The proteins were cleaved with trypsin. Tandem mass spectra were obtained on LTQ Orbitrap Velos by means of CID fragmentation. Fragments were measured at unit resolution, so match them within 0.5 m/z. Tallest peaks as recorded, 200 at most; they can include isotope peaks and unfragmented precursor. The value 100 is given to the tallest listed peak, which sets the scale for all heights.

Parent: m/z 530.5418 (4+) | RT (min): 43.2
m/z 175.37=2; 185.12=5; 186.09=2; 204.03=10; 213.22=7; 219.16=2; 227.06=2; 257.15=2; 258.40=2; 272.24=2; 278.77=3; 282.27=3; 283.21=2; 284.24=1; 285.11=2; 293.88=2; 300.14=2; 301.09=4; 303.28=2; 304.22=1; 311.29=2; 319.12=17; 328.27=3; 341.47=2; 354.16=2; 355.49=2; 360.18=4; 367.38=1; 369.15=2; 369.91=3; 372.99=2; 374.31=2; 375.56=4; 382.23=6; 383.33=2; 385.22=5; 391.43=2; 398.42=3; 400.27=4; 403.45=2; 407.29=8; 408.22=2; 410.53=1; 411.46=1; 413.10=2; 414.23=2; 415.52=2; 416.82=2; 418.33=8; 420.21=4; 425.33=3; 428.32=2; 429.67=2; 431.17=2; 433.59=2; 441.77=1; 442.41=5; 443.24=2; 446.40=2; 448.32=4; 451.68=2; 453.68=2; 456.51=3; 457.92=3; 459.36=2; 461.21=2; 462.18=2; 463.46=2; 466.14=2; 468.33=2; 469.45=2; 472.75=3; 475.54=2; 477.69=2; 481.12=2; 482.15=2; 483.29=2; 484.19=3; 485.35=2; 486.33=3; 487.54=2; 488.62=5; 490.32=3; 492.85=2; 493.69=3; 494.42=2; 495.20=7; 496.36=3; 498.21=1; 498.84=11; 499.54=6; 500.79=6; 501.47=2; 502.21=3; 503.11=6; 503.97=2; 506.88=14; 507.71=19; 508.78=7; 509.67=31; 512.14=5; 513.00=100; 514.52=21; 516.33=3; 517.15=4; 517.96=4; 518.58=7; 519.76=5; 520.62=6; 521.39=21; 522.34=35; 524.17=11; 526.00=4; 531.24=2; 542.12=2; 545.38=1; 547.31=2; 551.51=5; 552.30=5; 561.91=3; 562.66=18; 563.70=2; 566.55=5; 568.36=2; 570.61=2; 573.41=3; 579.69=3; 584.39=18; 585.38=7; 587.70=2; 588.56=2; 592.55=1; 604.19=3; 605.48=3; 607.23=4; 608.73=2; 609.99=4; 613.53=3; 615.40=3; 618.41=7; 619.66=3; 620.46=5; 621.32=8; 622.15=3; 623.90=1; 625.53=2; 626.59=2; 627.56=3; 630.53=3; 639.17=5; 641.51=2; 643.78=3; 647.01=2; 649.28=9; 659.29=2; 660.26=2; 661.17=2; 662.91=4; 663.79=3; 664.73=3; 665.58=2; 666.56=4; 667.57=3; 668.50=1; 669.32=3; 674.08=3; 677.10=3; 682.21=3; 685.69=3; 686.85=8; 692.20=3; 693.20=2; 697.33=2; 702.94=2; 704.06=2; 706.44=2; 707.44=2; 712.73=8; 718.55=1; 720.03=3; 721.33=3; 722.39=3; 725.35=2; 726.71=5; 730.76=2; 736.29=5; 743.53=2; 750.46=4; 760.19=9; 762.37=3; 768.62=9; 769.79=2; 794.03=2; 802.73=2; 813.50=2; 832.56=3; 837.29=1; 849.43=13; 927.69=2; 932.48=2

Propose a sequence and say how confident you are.
SSKPLAPNSNPPTKDSLLPR - 99%

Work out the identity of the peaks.
272.24 is y(2), 400.27 is b(4), 498.84 is b(10)^2, 562.66 is y(10)^2, 584.39 is b(6), 649.28 is y(18)^3 or b(19)^3, 768.62 is y(14)^2

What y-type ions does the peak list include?
y2, y10 and y14.

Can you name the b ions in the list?
b4, b6 and b10.

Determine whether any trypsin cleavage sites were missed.
No cut occurred after K14, so the count is 1.

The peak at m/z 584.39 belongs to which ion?
m/z 584.39 is b(6): the first 6 residues (SSKPLA), charge 1+.